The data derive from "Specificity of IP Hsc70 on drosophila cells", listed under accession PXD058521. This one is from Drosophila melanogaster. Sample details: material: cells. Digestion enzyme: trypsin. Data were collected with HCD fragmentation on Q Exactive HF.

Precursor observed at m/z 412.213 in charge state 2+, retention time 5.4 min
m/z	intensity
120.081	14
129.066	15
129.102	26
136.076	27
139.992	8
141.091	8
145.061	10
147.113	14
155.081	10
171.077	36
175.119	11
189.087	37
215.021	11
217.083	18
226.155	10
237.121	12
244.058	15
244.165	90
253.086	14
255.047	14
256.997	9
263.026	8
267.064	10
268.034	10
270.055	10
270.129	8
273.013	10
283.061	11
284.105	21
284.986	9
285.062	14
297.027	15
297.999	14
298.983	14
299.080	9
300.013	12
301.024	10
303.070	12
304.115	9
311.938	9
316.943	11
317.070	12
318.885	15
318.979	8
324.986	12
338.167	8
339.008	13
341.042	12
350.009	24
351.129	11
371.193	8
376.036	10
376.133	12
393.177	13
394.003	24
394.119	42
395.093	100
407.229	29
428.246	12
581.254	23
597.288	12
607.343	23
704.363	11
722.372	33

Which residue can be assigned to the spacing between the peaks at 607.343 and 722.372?
The separation is 115.029, consistent with aspartate (D) at residue mass 115.027.

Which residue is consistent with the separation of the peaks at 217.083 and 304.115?
The separation is 87.032, consistent with serine (S) at residue mass 87.032.

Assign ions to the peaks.
129.102 → y1-H2O
136.076 → imm Y
147.113 → y1
189.087 → a2
217.083 → b2
226.155 → y2-H2O
244.165 → y2
304.115 → b3
407.229 → y3
607.343 → y5
704.363 → y6-H2O
722.372 → y6

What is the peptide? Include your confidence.
TDSLYPK
Match probability: 99%

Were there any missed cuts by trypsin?
Count: 0.